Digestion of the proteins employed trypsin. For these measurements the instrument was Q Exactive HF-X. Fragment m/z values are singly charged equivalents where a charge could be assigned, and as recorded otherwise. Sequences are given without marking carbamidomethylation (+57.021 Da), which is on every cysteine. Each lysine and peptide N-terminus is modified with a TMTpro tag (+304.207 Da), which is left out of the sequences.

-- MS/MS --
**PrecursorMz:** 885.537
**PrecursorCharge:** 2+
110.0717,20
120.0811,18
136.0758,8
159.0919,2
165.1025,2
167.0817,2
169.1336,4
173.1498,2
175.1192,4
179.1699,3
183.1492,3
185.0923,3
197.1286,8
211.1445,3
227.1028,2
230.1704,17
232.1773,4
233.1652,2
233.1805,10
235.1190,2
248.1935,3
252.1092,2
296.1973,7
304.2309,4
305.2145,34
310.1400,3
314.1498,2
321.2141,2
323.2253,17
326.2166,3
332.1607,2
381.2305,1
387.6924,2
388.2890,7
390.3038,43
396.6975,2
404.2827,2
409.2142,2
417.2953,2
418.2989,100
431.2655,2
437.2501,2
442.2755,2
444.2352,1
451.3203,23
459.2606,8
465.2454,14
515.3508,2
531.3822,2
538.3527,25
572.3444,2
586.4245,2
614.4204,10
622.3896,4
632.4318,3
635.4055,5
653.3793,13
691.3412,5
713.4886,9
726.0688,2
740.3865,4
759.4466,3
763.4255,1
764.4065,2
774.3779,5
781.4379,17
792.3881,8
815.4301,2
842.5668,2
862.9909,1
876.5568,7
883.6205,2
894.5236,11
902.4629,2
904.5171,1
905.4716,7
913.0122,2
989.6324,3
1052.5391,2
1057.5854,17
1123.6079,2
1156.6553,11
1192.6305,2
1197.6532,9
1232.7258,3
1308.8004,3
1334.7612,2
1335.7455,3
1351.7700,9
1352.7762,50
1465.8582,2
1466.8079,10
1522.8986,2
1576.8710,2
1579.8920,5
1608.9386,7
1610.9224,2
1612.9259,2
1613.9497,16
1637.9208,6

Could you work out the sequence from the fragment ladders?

Given a precursor m/z of 885.537 and a charge of 2+, the neutral mass equals 1769.059 Da.

y series, C-terminal end first, starting from the mass of water plus a proton (19.018):
y1 451.3203: +432.3025 = K(+304.21)
y2 538.3527: +87.0324 = S
y3 653.3793: +115.0266 = D
y4 781.4379: +128.0586 = Q
y5 894.5236: +113.0857 = L/I
y6 1057.5854: +163.0618 = Y
y7 1156.6553: +99.0699 = V
y9 1352.7762: +196.1209 = maybe P + V; order not shown
From the end of the y ladder to the whole peptide (MH+): 417.29 = L/I with the terminal +304.21

b ladder as read from the N-terminus, with a proton (1.007) as the base:
b1 418.2989: +417.2916 = L/I with the terminal +304.21
b2 515.3508: +97.0519 = P
b3 614.4204: +99.0696 = V
b4 713.4886: +99.0682 = V
b5 876.5568: +163.0682 = Y
b6 989.6324: +113.0756 = L/I
b8 1232.7258: +243.0934 = maybe D + Q, or E + N, or G + W; order not shown
Interval from the last b ion to the full peptide (MH+ less H2O): 519.33 = maybe K(+304.21) + S; order not shown

The spectrum matches IPVVYIQDSK, whose calculated mass is 1769.058 Da. Telling L from I takes more than these masses.

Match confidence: 0.99
Peak identities:
136.0758: imm Y
169.1336: int. PV-CO
197.1286: int. PV
296.1973: int. PVV
305.2145: cleaved tag
390.3038: a1
418.2989: b1
451.3203: y1
459.2606: int. PVVY
515.3508: b2
538.3527: y2
572.3444: int. PVVYI
586.4245: a3
614.4204: b3
653.3793: y3
713.4886: b4
763.4255: y4-H2O
764.4065: y4-NH3
781.4379: y4
876.5568: b5
894.5236: y5
989.6324: b6
1057.5854: y6
1156.6553: y7
1232.7258: b8
1334.7612: y9-H2O
1335.7455: y9-NH3
1352.7762: y9